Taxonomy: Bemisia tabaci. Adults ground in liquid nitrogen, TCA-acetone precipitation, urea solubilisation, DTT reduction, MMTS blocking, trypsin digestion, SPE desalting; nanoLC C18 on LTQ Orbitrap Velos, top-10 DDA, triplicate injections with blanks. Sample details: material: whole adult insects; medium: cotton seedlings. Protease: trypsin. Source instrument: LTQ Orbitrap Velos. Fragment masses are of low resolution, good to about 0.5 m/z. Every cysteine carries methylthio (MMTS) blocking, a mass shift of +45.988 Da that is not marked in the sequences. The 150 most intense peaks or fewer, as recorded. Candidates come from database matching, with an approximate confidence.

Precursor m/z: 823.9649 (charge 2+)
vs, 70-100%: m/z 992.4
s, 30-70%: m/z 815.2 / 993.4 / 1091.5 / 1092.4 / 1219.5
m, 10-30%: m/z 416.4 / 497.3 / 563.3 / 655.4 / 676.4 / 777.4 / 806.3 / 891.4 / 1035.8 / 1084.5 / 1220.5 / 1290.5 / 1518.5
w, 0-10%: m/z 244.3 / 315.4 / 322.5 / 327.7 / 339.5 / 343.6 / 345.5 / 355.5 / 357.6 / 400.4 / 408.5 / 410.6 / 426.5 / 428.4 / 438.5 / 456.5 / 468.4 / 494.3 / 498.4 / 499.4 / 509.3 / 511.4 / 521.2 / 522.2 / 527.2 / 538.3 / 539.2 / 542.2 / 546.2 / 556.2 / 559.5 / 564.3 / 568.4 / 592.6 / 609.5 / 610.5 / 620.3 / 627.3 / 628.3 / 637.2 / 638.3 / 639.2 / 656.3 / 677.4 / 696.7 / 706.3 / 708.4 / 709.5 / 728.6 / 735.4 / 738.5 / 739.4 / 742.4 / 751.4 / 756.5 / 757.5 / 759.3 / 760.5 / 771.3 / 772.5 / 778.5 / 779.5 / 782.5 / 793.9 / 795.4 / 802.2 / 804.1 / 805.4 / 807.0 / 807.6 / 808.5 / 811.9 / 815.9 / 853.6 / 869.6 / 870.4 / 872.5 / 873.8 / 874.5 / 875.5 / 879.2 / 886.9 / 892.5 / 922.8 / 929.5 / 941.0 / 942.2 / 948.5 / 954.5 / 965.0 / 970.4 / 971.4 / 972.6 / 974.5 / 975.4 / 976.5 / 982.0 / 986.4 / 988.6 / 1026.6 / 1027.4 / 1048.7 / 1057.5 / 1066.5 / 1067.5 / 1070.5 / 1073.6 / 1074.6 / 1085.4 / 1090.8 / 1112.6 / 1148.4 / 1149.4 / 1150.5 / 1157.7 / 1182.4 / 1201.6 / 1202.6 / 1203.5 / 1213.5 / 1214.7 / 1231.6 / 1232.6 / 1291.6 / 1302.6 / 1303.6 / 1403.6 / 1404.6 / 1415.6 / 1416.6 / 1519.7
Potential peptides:
1) KDIAQVTNTIFALGR, confident, 99%
PTMs: none | Calculated monoisotopic mass: 1645.9152 Da | Intensity explained: 68% | Bonds covered: 13 of 14 | From protein: Transgelin (BEMITA_LOCUS6531, A0A9P0A9B9) | Species: Bemisia tabaci
Peak assignments:
- y9, 992.4
- y10, 1091.5
- prec-H2O++, 815.2
- y9 M+1, 993.4
- y11, 1219.5
- y10 M+1, 1092.4
- y5, 563.3
- y12, 1290.5
- y8, 891.4
- b6, 655.4
- y11 M+1, 1220.5
- y7, 777.4
- y6, 676.4
- y14, 1518.5
- b10, 1084.5
- y4, 416.4
- b13, 1415.6
- y14 M+1, 1519.7
- y12 M+1, 1291.6
- y8 M+1, 892.5
- y13, 1403.6
- b7, 756.5
- y13 M+1, 1404.6
- b5-NH3, 539.2
- y7 M+1, 778.5
- y9-NH3, 975.4
- b11, 1231.6
- b12, 1302.6
- a6, 627.3
- b5, 556.2
- b8, 870.4
- y5 M+1, 564.3
- b9, 971.4
- b6-NH3, 638.3
- b6 M+1, 656.3
- b13 M+1, 1416.6
- b10-NH3, 1067.5
- y11-NH3, 1202.6
- b5-H2O, 538.3
- y9-H2O, 974.5
- b9-NH3, 954.5
- b11 M+1, 1232.6
- b10-H2O, 1066.5
- y11-NH3 M+1, 1203.5
- y11-H2O, 1201.6
- y6 M+1, 677.4
- b10 M+1, 1085.4
- b11-H2O, 1213.5
- b12 M+1, 1303.6
- b9 M+1, 972.6
- b7 M+1, 757.5
- y9-NH3 M+1, 976.5